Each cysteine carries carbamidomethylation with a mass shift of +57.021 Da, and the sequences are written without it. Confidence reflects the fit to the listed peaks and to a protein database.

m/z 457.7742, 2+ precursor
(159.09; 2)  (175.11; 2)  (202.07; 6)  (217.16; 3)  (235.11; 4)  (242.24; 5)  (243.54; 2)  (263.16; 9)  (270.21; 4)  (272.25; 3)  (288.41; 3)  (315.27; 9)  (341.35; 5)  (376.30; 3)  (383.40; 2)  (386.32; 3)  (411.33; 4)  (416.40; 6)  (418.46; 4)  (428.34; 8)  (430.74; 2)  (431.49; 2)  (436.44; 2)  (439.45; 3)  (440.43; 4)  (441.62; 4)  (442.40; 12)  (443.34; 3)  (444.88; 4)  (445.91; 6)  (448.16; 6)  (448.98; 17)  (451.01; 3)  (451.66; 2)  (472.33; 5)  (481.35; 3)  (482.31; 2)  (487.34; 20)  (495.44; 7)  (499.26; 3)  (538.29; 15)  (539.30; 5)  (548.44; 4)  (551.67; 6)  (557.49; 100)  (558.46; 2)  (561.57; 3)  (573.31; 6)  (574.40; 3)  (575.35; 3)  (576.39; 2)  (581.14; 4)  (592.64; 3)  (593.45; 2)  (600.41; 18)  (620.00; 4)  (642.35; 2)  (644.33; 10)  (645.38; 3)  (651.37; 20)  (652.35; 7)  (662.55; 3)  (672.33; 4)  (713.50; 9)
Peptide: SNLLAQIR (99%)
Precursor mass error: -0.7 ppm | Share of listed intensity explained: 25% | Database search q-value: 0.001 | From protein: Wiskott-Aldrich syndrome protein family member (CGI_10016382, K1QU51) | Residues: 467-474 | Order taken from the database: S1-N2, Q6-I7
Labelled peaks: {"y1": 175.11, "y3": 416.40, "y4": 487.34, "y5": 600.41, "y6": 713.50, "b2": 202.07, "b3": 315.27, "b4": 428.34, "b5": 499.26, "y2-H2O": 270.21, "b4-NH3": 411.33, "b5-H2O": 481.35, "parent-H2O²⁺": 448.98}

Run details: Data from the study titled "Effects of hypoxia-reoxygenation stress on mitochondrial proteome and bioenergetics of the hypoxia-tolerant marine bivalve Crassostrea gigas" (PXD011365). Organism: Magallana gigas. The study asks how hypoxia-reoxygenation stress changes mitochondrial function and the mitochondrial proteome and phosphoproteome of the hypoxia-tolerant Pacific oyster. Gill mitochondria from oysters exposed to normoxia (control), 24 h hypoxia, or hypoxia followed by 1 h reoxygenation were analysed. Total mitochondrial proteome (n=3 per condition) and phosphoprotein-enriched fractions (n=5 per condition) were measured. The sample: material: gill mitochondria; extract: phosphoprotein-enriched mitochondrial proteins. The digest was prepared with trypsin. Expect fragment mass errors of up to 0.5 m/z.